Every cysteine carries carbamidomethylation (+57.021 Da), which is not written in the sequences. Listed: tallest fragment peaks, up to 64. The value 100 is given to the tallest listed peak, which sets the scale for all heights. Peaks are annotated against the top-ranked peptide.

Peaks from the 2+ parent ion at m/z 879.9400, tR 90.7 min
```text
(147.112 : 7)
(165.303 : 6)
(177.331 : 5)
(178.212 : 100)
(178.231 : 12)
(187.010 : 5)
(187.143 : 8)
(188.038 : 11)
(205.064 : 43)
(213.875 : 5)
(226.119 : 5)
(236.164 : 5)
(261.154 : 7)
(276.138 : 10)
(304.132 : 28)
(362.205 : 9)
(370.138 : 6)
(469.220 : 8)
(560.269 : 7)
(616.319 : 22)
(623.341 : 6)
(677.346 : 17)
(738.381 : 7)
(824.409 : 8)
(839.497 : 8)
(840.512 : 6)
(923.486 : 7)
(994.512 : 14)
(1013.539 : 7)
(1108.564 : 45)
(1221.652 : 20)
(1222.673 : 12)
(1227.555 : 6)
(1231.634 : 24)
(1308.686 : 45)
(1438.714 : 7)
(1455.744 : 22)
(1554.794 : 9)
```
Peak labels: y1 +K = 147.112, y2 +N = 261.154, y3 +T = 362.205, y6 +SDL = 677.346, y7 +F = 824.409, y9 +LG = 994.512, y10 +N = 1108.564, y11 +I = 1221.652, y12 +S = 1308.686, y13 +F = 1455.744, y14 +V = 1554.794, b2 +GM[Oxidation] = 205.064, b3 +V = 304.132, y13-NH3 = 1438.714, a3 = 276.138
Matches:
#1 GM[Oxidation]VFSINLGFSDLTNK - 99%
Modified residues: oxidation on M2 | Formula: C78H123N19O25S | Calculated mass: 1757.8658 Da | Precursor error: -0.2 ppm | Explained intensity: 51% | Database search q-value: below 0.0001 | Protein: FACT complex subunit SPT16 (SUPT16H, Q9Y5B9) | Taxon: Homo sapiens

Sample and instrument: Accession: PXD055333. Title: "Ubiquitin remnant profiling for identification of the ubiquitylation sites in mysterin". The origin of the sample is Homo sapiens. The sample: strain: HEK293T; material: cells; genotype: mysterin RING finger and ATPase mutant (H4014N/K2426A/K2775A) overexpression; extract: K-ε-GG ubiquitin remnant peptide enrichment. Proteins were proteolysed with trypsin. The peptide ions were fragmented by HCD; the mass spectrometer was Orbitrap Fusion Lumos.